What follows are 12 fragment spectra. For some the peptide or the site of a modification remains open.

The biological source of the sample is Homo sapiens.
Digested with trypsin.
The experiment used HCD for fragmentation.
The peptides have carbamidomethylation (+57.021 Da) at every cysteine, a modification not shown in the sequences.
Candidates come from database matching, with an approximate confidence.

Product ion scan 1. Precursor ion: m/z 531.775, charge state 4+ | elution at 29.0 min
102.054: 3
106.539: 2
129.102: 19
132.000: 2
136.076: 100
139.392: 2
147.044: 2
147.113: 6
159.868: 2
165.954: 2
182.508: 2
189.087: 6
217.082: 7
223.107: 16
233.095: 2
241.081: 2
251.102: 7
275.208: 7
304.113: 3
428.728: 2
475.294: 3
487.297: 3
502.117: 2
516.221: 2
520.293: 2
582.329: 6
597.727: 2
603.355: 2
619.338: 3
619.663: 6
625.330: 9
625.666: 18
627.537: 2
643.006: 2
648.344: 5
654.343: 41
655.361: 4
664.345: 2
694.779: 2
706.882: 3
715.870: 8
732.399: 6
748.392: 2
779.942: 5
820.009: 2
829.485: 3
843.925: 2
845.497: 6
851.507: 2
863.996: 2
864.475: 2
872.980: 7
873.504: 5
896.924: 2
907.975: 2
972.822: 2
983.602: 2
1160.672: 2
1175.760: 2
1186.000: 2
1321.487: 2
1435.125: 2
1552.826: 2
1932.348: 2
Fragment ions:
| m/z | ion |
|---|---|
| 102.05 | immonium E |
| 129.10 | y1-H2O |
| 136.08 | immonium Y |
| 147.11 | y1 |
| 189.09 | internal SE-CO |
| 217.08 | internal SE |
| 223.11 | a2 |
| 233.10 | b2-H2O |
| 251.10 | b2 |
| 275.21 | y2 |
| 304.11 | internal SES |
| 475.29 | y4 |
| 487.30 | y8^2+ |
| 520.29 | y13^3+ |
| 582.33 | y15^3+ |
| 603.36 | y5 |
| 625.33 | y16^3+ |
| 625.67 | y16^3+ iso1 |
| 654.34 | y17^3+ |
| 706.88 | y12-H2O^2+ |
| 715.87 | y12^2+ |
| 732.40 | y6 |
| 779.94 | y13^2+ |
| 864.48 | y15-NH3^2+ |
| 872.98 | y15^2+ |
What it could be:
1) YSESVKEAQEKLEQAEKK (prob. 99%)
Chemical formula: C91H150N24O34 | Bond coverage: 11 of 17 | Stretches of unproven order: S4-V5, E7-E10, K11-L12, A15-E16

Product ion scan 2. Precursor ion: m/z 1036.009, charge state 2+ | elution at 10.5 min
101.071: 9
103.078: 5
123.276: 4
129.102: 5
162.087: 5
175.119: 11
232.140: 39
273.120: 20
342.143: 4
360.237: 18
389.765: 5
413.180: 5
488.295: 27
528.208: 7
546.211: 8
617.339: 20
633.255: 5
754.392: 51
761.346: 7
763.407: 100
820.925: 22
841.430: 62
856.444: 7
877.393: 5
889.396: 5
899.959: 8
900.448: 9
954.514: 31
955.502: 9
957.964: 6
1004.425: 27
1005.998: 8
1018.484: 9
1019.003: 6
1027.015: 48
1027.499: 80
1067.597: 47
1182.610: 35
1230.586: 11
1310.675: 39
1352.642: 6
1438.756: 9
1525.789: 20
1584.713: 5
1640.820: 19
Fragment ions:
| m/z | ion |
|---|---|
| 101.07 | immonium Q |
| 175.12 | y1 |
| 232.14 | y2 |
| 273.12 | b3 |
| 342.14 | b4-H2O |
| 360.24 | y3 |
| 413.18 | b5-H2O |
| 488.30 | y4 |
| 528.21 | b6-H2O |
| 546.21 | b6 |
| 617.34 | y5 |
| 633.26 | b7 |
| 754.39 | y6 |
| 761.35 | b8 |
| 763.41 | y13^2+ |
| 820.93 | y14^2+ |
| 841.43 | y7 |
| 856.44 | y15^2+ |
| 889.40 | b9 |
| 899.96 | y16^2+ |
| 954.51 | y8 |
| 1004.43 | b10 |
| 1027.02 | precursor-H2O^2+ |
| 1027.50 | precursor-NH3^2+ |
| 1067.60 | y9 |
| 1182.61 | y10 |
| 1230.59 | b12 |
| 1310.68 | y11 |
| 1438.76 | y12 |
| 1525.79 | y13 |
| 1640.82 | y14 |
What it could be:
1) SGQSADSKQDLLSHEQKGR (prob. 99%)
Chemical formula: C83H139N29O33 | Bond coverage: 16 of 18 | Stretches of unproven order: S1-Q3

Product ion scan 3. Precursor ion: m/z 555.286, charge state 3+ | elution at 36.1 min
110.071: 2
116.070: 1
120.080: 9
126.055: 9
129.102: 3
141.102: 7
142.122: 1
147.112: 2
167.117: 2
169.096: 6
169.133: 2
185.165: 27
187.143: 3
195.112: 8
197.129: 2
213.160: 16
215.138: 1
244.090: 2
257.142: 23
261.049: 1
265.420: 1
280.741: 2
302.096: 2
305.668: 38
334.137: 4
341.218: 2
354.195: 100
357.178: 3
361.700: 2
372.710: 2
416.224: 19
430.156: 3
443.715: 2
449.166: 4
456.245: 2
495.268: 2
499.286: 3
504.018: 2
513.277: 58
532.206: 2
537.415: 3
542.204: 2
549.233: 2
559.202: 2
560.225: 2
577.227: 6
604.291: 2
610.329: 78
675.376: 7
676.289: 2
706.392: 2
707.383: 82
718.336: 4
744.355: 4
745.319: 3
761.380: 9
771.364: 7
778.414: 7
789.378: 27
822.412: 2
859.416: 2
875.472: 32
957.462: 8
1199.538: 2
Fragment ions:
| m/z | ion |
|---|---|
| 120.08 | immonium F |
| 141.10 | internal AP-CO |
| 167.12 | internal PP-CO |
| 169.10 | internal AP |
| 185.17 | a2 |
| 195.11 | internal PP |
| 213.16 | b2 |
| 244.09 | internal DGA |
| 257.14 | y5^2+ |
| 302.10 | internal GED |
| 305.67 | y6^2+ |
| 334.14 | internal FGE |
| 354.20 | y7^2+ |
| 416.22 | y4 |
| 449.17 | internal FGED |
| 495.27 | y5-H2O |
| 513.28 | y5 |
| 610.33 | y6 |
| 707.38 | y7 |
| 718.34 | b7 |
| 761.38 | a8 |
| 771.36 | b8-H2O |
| 778.41 | y8 |
| 789.38 | b8 |
| 875.47 | y9 |
| 957.46 | b10 |
What it could be:
1) LVFGEDGAPAPPPPGSR (prob. 99%)
Chemical formula: C75H114N20O23 | Bond coverage: 8 of 16 | Stretches of unproven order: L1-V2, F3-G7, P14-R17

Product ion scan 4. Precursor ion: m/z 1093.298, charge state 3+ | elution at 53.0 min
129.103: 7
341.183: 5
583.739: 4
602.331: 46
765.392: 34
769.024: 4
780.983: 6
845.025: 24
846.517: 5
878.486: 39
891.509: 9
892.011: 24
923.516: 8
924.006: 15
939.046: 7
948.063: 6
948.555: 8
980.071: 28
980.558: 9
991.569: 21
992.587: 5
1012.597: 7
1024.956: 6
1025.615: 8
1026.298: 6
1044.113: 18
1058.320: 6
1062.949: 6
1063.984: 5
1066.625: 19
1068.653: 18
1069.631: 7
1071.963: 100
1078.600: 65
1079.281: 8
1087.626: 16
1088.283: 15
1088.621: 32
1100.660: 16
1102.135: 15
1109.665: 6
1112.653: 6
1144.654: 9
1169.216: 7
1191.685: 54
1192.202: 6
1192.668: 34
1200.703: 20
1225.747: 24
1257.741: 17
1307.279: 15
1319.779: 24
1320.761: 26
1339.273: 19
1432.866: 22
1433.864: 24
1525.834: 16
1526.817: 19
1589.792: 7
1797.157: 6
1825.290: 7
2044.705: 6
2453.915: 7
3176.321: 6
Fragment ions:
| m/z | ion |
|---|---|
| 341.18 | internal PDK |
| 602.33 | y6 |
| 765.39 | y7 |
| 780.98 | y14^2+ |
| 845.03 | y15^2+ |
| 878.49 | y8 |
| 923.52 | b17^2+ |
| 980.07 | b18^2+ |
| 991.57 | y9 |
| 1044.11 | b19^2+ |
| 1071.96 | precursor-CH4SO^3+ |
| 1078.60 | y10 |
| 1087.63 | precursor-NH3^3+ |
| 1100.66 | b20^2+ |
| 1191.69 | y11 |
| 1192.20 | b22-NH3^2+ |
| 1200.70 | b22^2+ |
| 1319.78 | y12 |
| 1432.87 | y13 |
| 1433.86 | y13 iso1 |
| 1525.83 | b15-CH4SO |
What it could be:
1) GM[Oxidation]PVTARVVFVFGPDKKLKLSILYPATTGR (prob. 90%)
Chemical formula: C152H249N39O39S | Bond coverage: 10 of 29 | Stretches of unproven order: G1-D15, P25-R30

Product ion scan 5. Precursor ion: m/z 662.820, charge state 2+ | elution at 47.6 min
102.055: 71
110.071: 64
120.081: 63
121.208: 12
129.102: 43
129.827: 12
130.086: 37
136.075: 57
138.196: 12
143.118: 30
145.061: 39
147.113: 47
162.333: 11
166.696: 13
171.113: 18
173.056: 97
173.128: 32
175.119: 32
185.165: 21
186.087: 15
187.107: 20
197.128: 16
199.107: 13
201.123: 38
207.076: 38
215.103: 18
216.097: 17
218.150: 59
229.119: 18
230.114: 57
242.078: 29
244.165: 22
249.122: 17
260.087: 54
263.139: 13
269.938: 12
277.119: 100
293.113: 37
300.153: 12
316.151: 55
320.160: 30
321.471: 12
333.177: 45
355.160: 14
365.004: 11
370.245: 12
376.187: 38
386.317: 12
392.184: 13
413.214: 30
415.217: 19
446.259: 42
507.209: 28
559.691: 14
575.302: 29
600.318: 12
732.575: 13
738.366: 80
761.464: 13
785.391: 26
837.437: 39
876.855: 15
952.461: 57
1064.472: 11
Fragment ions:
| m/z | ion |
|---|---|
| 102.06 | immonium E |
| 129.10 | y1-H2O |
| 130.09 | y1-NH3 |
| 136.08 | immonium Y |
| 145.06 | a1 |
| 147.11 | y1 |
| 173.06 | b1 |
| 187.11 | internal DV-CO |
| 201.12 | y2-NH3 |
| 215.10 | internal DV |
| 218.15 | y2 |
| 229.12 | internal LD |
| 242.08 | b2-H2O |
| 260.09 | b2 |
| 263.14 | internal VY |
| 293.11 | internal YE |
| 300.15 | internal LDA |
| 316.15 | y3-NH3 |
| 333.18 | y3 |
| 355.16 | b3-H2O |
| 392.18 | internal VYE |
| 415.22 | internal SLDV |
| 446.26 | y4 |
| 507.21 | internal DVYE |
| 575.30 | y5 |
| 738.37 | y6 |
| 837.44 | y7 |
| 952.46 | y8 |
What it could be:
1) [Carbamyl]-ESLDVYELDAK (prob. 99%)
Chemical formula: C57H89N13O23 | Bond coverage: 10 of 10 | Stretches of unproven order: none

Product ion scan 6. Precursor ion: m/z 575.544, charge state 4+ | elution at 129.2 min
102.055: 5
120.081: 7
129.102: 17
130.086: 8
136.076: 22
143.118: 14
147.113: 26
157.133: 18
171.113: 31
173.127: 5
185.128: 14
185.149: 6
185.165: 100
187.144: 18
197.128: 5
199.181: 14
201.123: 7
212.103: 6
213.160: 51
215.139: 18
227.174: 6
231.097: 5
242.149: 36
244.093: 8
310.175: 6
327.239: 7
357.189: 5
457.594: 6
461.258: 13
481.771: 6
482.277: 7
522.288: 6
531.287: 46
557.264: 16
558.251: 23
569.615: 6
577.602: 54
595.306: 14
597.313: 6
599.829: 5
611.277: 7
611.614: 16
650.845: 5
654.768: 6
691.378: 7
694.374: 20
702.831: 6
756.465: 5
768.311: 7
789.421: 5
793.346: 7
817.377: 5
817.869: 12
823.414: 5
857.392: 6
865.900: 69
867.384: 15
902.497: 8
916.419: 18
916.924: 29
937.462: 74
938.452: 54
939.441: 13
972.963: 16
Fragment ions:
| m/z | ion |
|---|---|
| 102.06 | immonium E |
| 129.10 | y1-H2O |
| 130.09 | y1-NH3 |
| 136.08 | immonium Y |
| 143.12 | a2 |
| 147.11 | y1 |
| 171.11 | b2 |
| 242.15 | b3 |
| 310.18 | y2 |
| 577.60 | y14^3+ |
| 611.28 | y15^3+ |
| 702.83 | y11^2+ |
| 817.38 | y13^2+ |
| 857.39 | y14-NH3^2+ |
| 865.90 | y14^2+ |
| 916.42 | y15^2+ |
| 916.92 | y15^2+ iso1 |
| 972.96 | y16^2+ |
What it could be:
1) LGAILTPNDGRCHLEDNLYK (prob. 90%)
Chemical formula: C99H159N29O32S | Bond coverage: 9 of 19 | Stretches of unproven order: L1-G2, N8-D9, G10-L18

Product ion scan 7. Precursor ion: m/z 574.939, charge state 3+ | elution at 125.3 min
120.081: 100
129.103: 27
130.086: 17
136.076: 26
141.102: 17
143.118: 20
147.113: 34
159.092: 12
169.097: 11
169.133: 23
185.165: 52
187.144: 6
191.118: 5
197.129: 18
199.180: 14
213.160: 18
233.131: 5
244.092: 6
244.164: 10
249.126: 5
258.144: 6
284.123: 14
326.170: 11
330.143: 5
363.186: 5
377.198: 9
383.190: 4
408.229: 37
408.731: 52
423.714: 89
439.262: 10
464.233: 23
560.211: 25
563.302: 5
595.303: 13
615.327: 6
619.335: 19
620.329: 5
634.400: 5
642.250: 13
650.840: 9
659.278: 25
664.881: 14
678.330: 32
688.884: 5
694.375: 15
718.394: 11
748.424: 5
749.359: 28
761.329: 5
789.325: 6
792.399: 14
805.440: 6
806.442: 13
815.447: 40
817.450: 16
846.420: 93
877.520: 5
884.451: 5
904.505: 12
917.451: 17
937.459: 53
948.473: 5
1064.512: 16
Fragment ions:
| m/z | ion |
|---|---|
| 120.08 | immonium F |
| 129.10 | y1-H2O |
| 130.09 | y1-NH3 |
| 141.10 | internal AP-CO |
| 143.12 | a2 |
| 147.11 | y1 |
| 169.10 | internal AP |
| 258.14 | a3 |
| 284.12 | internal PAD |
| 363.19 | y3 |
| 383.19 | internal PADV |
| 423.71 | y8^2+ |
| 464.23 | y4 |
| 560.21 | b5 |
| 563.30 | y5 |
| 642.25 | b6-NH3 |
| 659.28 | b6 |
| 678.33 | y6 |
| 749.36 | y7 |
| 789.33 | b7-NH3 |
| 846.42 | y8 |
| 917.45 | y9 |
| 1064.51 | y10 |
What it could be:
1) LGN[Deamidated]NCVFAPADVTSEK (prob. 50%)
2) LGNN[Deamidated]CVFAPADVTSEK (prob. 45%)

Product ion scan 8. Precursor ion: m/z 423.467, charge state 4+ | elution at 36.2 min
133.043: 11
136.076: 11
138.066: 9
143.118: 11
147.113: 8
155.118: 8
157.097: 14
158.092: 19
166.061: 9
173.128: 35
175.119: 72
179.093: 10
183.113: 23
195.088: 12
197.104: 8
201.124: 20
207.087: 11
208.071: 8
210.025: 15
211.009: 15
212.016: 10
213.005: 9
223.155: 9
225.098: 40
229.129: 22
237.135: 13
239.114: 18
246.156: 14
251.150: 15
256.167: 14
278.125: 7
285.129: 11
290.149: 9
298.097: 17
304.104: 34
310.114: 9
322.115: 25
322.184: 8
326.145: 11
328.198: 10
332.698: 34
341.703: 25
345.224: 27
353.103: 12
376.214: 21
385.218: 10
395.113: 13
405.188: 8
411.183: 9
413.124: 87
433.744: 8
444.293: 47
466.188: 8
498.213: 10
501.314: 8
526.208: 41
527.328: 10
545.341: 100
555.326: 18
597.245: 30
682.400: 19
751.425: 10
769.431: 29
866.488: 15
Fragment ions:
| m/z | ion |
|---|---|
| 133.04 | immonium C(cam) |
| 158.09 | y1-NH3 |
| 173.13 | internal TV-CO |
| 175.12 | y1 |
| 183.11 | internal TV-H2O |
| 197.10 | internal SH-CO |
| 201.12 | internal TV |
| 207.09 | internal SH-H2O |
| 223.16 | internal HL-CO |
| 225.10 | internal SH |
| 229.13 | y2-NH3 |
| 239.11 | internal HT |
| 246.16 | y2 |
| 251.15 | internal HL |
| 298.10 | internal CH |
| 326.15 | internal SHT |
| 328.20 | y3-NH3 |
| 332.70 | y6-H2O^2+ |
| 341.70 | y6^2+ |
| 345.22 | y3 |
| 376.21 | y7-H2O^2+ |
| 385.22 | y7^2+ |
| 395.11 | b3-H2O |
| 411.18 | internal CHL |
| 413.12 | b3 |
| 433.74 | y8^2+ |
| 444.29 | y4 |
| 498.21 | a4 |
| 526.21 | b4 |
| 527.33 | y5-H2O |
| 545.34 | y5 |
| 597.25 | b5 |
| 682.40 | y6 |
| 751.43 | y7-H2O |
| 769.43 | y7 |
| 866.49 | y8 |
What it could be:
1) DCHLAQVPSHTVVAR as its M+1 isotope (prob. 90%)
Chemical formula: C71H116N24O22S | Bond coverage: 11 of 14 | Stretches of unproven order: D1-H3, Q6-V7

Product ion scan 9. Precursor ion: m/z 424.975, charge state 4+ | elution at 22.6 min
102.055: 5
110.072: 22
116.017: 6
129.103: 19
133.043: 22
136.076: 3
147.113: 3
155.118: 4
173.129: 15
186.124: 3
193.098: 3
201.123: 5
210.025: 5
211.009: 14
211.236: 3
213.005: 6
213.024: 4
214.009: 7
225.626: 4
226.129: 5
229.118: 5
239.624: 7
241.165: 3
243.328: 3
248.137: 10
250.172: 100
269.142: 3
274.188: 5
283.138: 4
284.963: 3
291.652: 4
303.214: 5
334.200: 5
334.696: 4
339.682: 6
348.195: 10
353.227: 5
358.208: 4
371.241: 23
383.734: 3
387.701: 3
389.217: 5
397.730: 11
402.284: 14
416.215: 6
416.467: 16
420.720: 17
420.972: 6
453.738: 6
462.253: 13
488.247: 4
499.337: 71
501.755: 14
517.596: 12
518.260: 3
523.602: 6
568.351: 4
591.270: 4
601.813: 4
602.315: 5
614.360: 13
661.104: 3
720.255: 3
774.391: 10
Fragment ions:
| m/z | ion |
|---|---|
| 102.06 | immonium E |
| 110.07 | immonium H |
| 129.10 | y1-H2O |
| 133.04 | immonium C(cam) |
| 147.11 | y1 |
| 173.13 | internal SI-CO |
| 201.12 | internal SI |
| 229.12 | internal VE |
| 239.62 | b5-NH3^2+ |
| 248.14 | b5^2+ |
| 250.17 | y4^2+ |
| 283.14 | b6-NH3^2+ |
| 291.65 | b6^2+ |
| 303.21 | y2 |
| 339.68 | b7-NH3^2+ |
| 348.20 | b7^2+ |
| 353.23 | internal PVR |
| 358.21 | b4 |
| 387.70 | y6^2+ |
| 389.22 | b8-NH3^2+ |
| 397.73 | b8^2+ |
| 402.28 | y3 |
| 420.72 | precursor-NH3^4+ |
| 420.97 | precursor-NH3^4+ iso1 |
| 453.74 | b9-NH3^2+ |
| 462.25 | b9^2+ |
| 499.34 | y4 |
| 501.76 | y8^2+ |
| 517.60 | b14^3+ |
| 523.60 | y14^3+ |
| 591.27 | b11-NH3^2+ |
| 601.81 | y10^2+ |
| 602.32 | y10^2+ iso1 |
| 614.36 | y5 |
| 774.39 | y6 |
What it could be:
1) KASAHSIVECDPVRK (prob. 99%)
Chemical formula: C71H121N23O23S | Bond coverage: 12 of 14 | Stretches of unproven order: A2-A4

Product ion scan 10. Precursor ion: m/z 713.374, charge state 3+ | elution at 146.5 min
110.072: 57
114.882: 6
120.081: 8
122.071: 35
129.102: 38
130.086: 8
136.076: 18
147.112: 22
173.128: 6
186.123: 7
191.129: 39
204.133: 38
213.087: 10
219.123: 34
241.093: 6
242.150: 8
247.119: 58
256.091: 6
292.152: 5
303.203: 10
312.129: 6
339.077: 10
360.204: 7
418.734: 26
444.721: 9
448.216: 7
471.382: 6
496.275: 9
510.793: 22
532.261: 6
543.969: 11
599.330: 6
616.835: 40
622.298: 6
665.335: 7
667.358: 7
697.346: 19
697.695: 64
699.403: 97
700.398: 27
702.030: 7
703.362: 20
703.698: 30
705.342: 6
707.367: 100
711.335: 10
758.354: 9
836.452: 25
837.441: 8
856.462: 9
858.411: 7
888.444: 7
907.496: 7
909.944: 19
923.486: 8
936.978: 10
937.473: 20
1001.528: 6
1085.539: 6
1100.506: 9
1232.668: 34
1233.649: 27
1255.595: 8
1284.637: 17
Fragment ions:
| m/z | ion |
|---|---|
| 110.07 | immonium H |
| 120.08 | immonium F |
| 129.10 | y1-H2O |
| 130.09 | y1-NH3 |
| 147.11 | y1 |
| 186.12 | y2-H2O |
| 204.13 | y2 |
| 213.09 | internal PD |
| 303.20 | y3 |
| 418.73 | y8^2+ |
| 444.72 | b8-H2O^2+ |
| 496.28 | internal PVAEV |
| 510.79 | y10^2+ |
| 616.84 | y12^2+ |
| 667.36 | y13^2+ |
| 699.40 | y7 |
| 707.37 | precursor-H2O^3+ |
| 836.45 | y8 |
| 888.44 | b8-H2O |
| 907.50 | y9 |
| 909.94 | b17-NH3^2+ |
| 1100.51 | b10-H2O |
| 1232.67 | y12 |
| 1284.64 | b12-H2O |
What it could be:
1) [Acetyl]-PHINGPFTPDLAHPVAEVGK (prob. 90%)
Chemical formula: C98H148N26O28 | Bond coverage: 9 of 19 | Stretches of unproven order: P1-F7, P9-D10, P14-E17

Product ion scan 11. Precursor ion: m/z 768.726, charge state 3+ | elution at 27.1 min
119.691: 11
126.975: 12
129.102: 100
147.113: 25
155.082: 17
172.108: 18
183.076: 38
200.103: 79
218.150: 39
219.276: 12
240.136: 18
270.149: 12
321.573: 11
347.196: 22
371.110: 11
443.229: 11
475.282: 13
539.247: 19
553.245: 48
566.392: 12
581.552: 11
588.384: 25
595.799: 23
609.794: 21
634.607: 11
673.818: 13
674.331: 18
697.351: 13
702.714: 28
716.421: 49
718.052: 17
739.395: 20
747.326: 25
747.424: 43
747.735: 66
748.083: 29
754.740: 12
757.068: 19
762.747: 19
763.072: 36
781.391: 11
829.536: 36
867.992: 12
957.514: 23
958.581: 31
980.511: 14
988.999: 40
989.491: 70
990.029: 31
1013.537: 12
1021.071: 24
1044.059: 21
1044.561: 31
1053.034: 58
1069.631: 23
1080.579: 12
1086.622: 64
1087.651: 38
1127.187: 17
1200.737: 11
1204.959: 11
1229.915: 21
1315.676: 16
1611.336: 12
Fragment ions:
| m/z | ion |
|---|---|
| 129.10 | y1-H2O |
| 147.11 | y1 |
| 172.11 | a2 |
| 183.08 | b2-NH3 |
| 200.10 | b2 |
| 218.15 | y2 |
| 347.20 | y3 |
| 443.23 | b4 |
| 475.28 | y4 |
| 553.25 | b9^2+ |
| 609.79 | b10^2+ |
| 673.82 | b11^2+ |
| 716.42 | y6 |
| 989.00 | y16^2+ |
| 1053.03 | y17^2+ |
| 1086.62 | y9 |
What it could be:
1) AQKDEEKM[Oxidation]EIQEIQLKEAK (prob. 99%)
Chemical formula: C97H166N26O36S | Bond coverage: 11 of 18 | Stretches of unproven order: A1-Q2, E5-E9, E12-I13, Q14-L15

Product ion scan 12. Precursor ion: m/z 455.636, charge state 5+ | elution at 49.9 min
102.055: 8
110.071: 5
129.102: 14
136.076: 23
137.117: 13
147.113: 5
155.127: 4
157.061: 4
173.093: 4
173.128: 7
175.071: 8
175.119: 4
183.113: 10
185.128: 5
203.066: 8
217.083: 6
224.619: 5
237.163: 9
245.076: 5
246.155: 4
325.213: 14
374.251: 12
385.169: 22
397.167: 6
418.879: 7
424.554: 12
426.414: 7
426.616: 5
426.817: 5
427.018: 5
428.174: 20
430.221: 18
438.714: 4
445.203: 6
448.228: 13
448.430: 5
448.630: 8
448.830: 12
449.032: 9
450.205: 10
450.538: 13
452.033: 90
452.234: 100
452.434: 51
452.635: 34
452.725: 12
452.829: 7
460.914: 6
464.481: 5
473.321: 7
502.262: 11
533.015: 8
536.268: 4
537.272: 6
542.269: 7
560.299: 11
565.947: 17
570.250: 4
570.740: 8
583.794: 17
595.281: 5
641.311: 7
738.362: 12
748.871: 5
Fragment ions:
| m/z | ion |
|---|---|
| 102.06 | a1 |
| 110.07 | immonium H |
| 129.10 | y1-H2O |
| 136.08 | immonium Y |
| 147.11 | y1 |
| 173.09 | a2 |
| 224.62 | b4-H2O^2+ |
| 237.16 | y4^2+ |
| 374.25 | y3 |
| 438.71 | b8-H2O^2+ |
| 448.23 | b4-H2O |
| 452.03 | precursor-H2O^5+ |
| 452.23 | precursor-NH3^5+ |
| 452.43 | precursor-NH3^5+ iso1 |
| 452.64 | precursor-NH3^5+ iso2 |
| 460.91 | y11^3+ |
| 473.32 | y4 |
| 542.27 | y13^3+ |
| 565.95 | y14^3+ |
What it could be:
1) EAKHIAEDSDRKYEEVARK (prob. 90%)
Chemical formula: C96H156N30O34 | Bond coverage: 6 of 18 | Stretches of unproven order: E1-I5, E7-D8, S9-E15, A17-R18